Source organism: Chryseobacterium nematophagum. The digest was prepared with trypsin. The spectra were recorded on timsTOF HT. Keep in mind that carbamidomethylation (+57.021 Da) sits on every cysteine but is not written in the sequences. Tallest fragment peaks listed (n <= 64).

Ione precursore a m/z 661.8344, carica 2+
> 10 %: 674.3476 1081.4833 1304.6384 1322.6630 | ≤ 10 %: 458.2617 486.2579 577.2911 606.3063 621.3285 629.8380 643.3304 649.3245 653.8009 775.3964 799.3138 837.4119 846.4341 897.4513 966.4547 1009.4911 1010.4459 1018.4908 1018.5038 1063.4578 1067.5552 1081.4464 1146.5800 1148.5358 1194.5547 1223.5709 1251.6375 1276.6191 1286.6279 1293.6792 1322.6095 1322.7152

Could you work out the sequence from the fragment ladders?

Precursor m/z = 661.8344, charge = 2+, neutral mass = 1321.654 Da.

The y-ion series, read from the C-terminus, with a start of 19.018 (water plus a proton):
y(n) 577.2911: +558.2733 = a gap that this step does not resolve
y(n) 674.3476: +97.0565 = P
y(n) 837.4119: +163.0643 = Y
y(n) 966.4547: +129.0428 = E
y(n) 1081.4833: +115.0286 = D
y(n) 1194.5547: +113.0714 = L/I
Remaining mass between the last y ion and MH+: 128.11 = K

b ladder from the N-terminus, baseline proton = 1.007:
b(n) 486.2579: +485.2506 = a gap that this step does not resolve
b(n) 649.3245: +163.0666 = Y
b(n) 1148.5358: +499.2113 = a gap that this step does not resolve
From the last b ion up to MH+ less water: 156.12 = R

Given the precursor mass, the b ion at 1148.5358 and the y ion at 577.2911 break bonds that are 402.16 apart: a gap that this step does not resolve

From these steps alone: KLDEYP{402.16}R. Leu and Ile weigh the same, so both are written L.

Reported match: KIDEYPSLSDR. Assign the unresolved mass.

SLSD accounts for the 402.16 gap (calc. 402.175).
Its calculated mass is 1321.651 Da, and the precursor gives 1321.654.

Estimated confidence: 0.99
What each peak is: 577.2911 is y5, 674.3476 is y6 +P, 837.4119 is y7 +Y, 966.4547 is y8 +E, 1081.4833 is y9 +D, 1194.5547 is y10 +I, 486.2579 is b4, 649.3245 is b5 +Y, 1148.5358 is b10, 1063.4578 is y9-H2O, 458.2617 is a4, 621.3285 is a5, 1322.6630 is precursor